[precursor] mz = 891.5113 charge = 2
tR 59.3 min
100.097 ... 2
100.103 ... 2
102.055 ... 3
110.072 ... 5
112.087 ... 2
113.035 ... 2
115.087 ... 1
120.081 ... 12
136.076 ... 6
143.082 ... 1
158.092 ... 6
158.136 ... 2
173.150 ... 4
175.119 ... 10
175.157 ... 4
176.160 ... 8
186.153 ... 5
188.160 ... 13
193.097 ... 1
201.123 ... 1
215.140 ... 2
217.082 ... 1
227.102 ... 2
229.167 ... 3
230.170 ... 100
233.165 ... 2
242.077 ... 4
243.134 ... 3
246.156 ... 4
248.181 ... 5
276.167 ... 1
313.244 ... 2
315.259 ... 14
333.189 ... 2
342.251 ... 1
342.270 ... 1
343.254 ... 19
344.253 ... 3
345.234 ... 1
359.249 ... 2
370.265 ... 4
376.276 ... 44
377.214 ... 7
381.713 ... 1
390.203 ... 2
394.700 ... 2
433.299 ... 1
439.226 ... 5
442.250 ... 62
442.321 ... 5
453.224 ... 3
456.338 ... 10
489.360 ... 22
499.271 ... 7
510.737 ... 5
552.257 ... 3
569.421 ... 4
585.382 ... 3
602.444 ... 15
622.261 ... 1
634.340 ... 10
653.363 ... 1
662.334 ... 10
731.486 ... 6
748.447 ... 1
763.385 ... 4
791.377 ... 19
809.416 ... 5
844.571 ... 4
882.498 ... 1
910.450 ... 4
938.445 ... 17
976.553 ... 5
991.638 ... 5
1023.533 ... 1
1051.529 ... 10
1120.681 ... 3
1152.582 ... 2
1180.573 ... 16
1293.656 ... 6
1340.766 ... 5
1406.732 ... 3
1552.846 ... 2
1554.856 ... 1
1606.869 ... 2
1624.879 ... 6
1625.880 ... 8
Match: [TMT6plex]-PDGYEFLEILK[TMT6plex] - 0.99
Modified residues: a TMT 6/10/11-plex tag on the N-terminus and a TMT 6/10/11-plex tag on K11; Share of listed intensity explained: 65%; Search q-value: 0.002; Protein match: Calsequestrin-2 (Casq2, O09161); Position in protein: 279-289; Protein's organism: Mus musculus; Measured neutral mass: 1781.008 Da; Peptide ends: one end was not made by the enzyme; Stretches of unproven order: P1-D2
Assigned peaks: imm E at 102.06 | imm F at 120.08 | imm Y at 136.08 | int LE-CO at 215.14 | intact tag at 230.17 | int LE at 243.13 | y1-NH3 at 359.25 | y1 at 376.28 | int EFL at 390.20 | b2 at 442.25 | y2 at 489.36 | b3 at 499.27 | y3 at 602.44 | a4 at 634.34 | b4 at 662.33 | y4 at 731.49 | a5 at 763.39 | b5 at 791.38 | y5 at 844.57 | precursor-H2O²⁺ at 882.50 | a6 at 910.45 | b6 at 938.45 | y6 at 991.64 | a7 at 1023.53 | b7 at 1051.53 | y7 at 1120.68 | a8 at 1152.58 | b8 at 1180.57 | b9 at 1293.66 | y9 at 1340.77 | b10 at 1406.73

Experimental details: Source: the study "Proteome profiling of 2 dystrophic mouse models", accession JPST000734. The sample originates from Mus musculus. The digest was prepared with trypsin. MS instrument: Q Exactive | fragmentation: HCD.